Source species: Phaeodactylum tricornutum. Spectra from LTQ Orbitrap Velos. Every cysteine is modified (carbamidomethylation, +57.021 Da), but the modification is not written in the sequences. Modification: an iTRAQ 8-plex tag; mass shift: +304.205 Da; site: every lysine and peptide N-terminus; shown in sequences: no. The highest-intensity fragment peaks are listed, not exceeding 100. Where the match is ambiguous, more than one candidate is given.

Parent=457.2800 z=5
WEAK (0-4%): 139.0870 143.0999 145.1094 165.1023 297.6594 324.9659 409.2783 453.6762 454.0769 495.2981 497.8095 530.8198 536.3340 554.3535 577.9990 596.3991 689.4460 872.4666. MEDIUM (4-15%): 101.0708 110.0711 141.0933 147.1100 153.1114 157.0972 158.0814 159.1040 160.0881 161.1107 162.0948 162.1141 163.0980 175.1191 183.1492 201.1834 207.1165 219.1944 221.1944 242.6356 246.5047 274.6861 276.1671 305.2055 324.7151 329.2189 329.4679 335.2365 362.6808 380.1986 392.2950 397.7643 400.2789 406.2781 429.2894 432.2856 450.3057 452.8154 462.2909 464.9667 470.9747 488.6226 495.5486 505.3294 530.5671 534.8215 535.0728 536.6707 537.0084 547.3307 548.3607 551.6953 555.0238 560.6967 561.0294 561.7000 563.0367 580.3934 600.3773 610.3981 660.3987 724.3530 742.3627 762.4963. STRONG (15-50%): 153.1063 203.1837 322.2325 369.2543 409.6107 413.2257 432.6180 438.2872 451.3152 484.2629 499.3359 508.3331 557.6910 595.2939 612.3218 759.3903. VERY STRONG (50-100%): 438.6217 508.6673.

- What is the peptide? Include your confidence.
  KGKSPIFQAHTR [secure]

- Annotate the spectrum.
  [(175.1191, "y1"), (276.1671, "y2"), (413.2257, "y3"), (207.1165, "y3²⁺"), (484.2629, "y4"), (242.6356, "y4²⁺"), (162.0948, "y4³⁺"), (612.3218, "y5"), (759.3903, "y6"), (380.1986, "y6²⁺"), (872.4666, "y7"), (369.2543, "b1²⁺"), (397.7643, "b2²⁺"), (409.6107, "b3³⁺"), (438.6217, "b4³⁺"), (470.9747, "b5³⁺"), (762.4963, "b6²⁺"), (508.6673, "b6³⁺"), (557.6910, "b7³⁺"), (600.3773, "b8³⁺"), (595.2939, "y5-NH3"), (297.6594, "y5-H2O²⁺"), (742.3627, "y6-NH3"), (453.6762, "prec-H2O⁵⁺"), (101.0708, "immonium Q"), (110.0711, "immonium H")]

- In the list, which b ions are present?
  b1, b2, b3, b4, b5, b6, b7 and b8.